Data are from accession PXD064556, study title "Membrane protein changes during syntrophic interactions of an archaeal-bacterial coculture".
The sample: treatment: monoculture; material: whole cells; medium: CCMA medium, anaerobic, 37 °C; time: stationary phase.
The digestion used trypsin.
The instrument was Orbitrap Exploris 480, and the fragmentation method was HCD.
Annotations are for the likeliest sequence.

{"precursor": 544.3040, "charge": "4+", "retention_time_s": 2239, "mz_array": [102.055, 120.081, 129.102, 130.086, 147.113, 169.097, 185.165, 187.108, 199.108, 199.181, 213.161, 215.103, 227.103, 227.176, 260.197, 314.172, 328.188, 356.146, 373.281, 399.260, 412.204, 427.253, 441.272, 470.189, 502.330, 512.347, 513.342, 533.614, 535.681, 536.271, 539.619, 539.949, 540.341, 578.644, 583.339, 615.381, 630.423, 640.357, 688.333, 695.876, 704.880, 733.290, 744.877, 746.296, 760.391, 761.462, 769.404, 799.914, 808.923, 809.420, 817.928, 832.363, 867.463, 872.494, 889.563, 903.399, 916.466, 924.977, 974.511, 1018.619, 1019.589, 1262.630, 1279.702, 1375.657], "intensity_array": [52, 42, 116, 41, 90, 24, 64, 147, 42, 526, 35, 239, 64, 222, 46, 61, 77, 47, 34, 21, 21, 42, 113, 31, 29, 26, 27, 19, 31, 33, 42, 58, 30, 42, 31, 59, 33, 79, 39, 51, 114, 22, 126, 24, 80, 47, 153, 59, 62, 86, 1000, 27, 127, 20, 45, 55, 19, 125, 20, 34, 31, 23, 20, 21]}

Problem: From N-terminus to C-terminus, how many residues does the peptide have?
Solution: 18 residues long.

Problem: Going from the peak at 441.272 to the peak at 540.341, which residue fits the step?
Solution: The match is valine (V): gap 99.069, residue mass 99.068.

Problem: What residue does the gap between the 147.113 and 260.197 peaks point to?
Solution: The distance between the peaks is 113.084, which fits the residue mass of leucine or isoleucine (L/I), 113.084.

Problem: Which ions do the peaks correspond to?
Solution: 102.055 (immonium E) | 120.081 (immonium F) | 129.102 (y1-H2O) | 130.086 (y1-NH3) | 147.113 (y1) | 185.165 (internal IV-CO) | 187.108 (internal VD-CO) | 199.108 (internal PE-CO) | 199.181 (a2) | 213.161 (internal IV) | 215.103 (internal VD) | 227.103 (internal PE) | 227.176 (b2) | 260.197 (y2) | 314.172 (internal VDV) | 328.188 (internal IVD) | 356.146 (internal PEE) | 373.281 (y3) | 427.253 (internal IVDV) | 441.272 (b4) | 470.189 (internal PEEN) | 502.330 (y4) | 512.347 (a5) | 540.341 (b5) | 578.644 (y14 3+) | 583.339 (y9 2+) | 630.423 (y5) | 640.357 (y10 2+) | 695.876 (y11-H2O 2+) | 704.880 (y11 2+) | 746.296 (internal PEENFE) | 760.391 (y12-H2O 2+) | 761.462 (y6) | 769.404 (y12 2+) | 808.923 (y13-H2O 2+) | 809.420 (y13-NH3 2+) | 817.928 (y13 2+) | 867.463 (y14 2+) | 889.563 (y7) | 916.466 (y15-NH3 2+) | 924.977 (y15 2+) | 974.511 (y16 2+) | 1279.702 (y10)

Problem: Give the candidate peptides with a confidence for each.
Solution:
* LIVDVPEENFEKMKELLK (99%)

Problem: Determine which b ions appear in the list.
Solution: b2, b4 and b5.

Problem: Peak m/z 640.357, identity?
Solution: For m/z 640.357, the assignment is y10 2+: the last 10 residues (NFEKMKELLK), charge 2+.

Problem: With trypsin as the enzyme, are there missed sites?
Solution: 2 skipped, after K12 and K14.

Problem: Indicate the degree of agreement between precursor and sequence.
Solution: Calculated m/z: 544.2999; error: +7.6 ppm.